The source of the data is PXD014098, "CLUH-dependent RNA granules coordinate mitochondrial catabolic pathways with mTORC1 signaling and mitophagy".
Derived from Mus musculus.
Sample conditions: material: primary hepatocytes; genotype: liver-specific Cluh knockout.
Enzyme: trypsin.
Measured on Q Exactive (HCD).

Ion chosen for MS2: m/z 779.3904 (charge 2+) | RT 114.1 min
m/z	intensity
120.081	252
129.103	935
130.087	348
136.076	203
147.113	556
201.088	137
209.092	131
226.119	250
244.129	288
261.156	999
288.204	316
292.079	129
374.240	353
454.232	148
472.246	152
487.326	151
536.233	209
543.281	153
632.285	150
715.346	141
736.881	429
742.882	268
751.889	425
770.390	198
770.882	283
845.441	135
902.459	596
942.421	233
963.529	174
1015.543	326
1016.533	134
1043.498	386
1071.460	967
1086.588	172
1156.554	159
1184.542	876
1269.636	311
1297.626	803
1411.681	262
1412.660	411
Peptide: MRSQEFYELLNK
Probability: 99%
Other contenders: none close
PTMs: none; Molecular formula: C69H108N18O21S; Mass error: +0.3 ppm; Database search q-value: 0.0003; Protein: Iodotyrosine deiodinase 1 (Iyd, Q9DCX8); Residues: 84-95; Order not shown by the fragments: M1-E5, F6-Y7
Interpreted peaks:
m/z 147.11: y1
m/z 261.16: y2
m/z 374.24: y3
m/z 487.33: y4
m/z 632.29: b5
m/z 942.42: b7
m/z 1071.46: b8
m/z 536.23: b8^2
m/z 1184.54: b9
m/z 1297.63: b10
m/z 1411.68: b11
m/z 129.10: y1-H2O
m/z 130.09: y1-NH3
m/z 244.13: y2-NH3
m/z 1156.55: a9
m/z 1269.64: a10
m/z 770.39: parent-H2O^2
m/z 770.88: parent-NH3^2
m/z 120.08: immonium F
m/z 136.08: immonium Y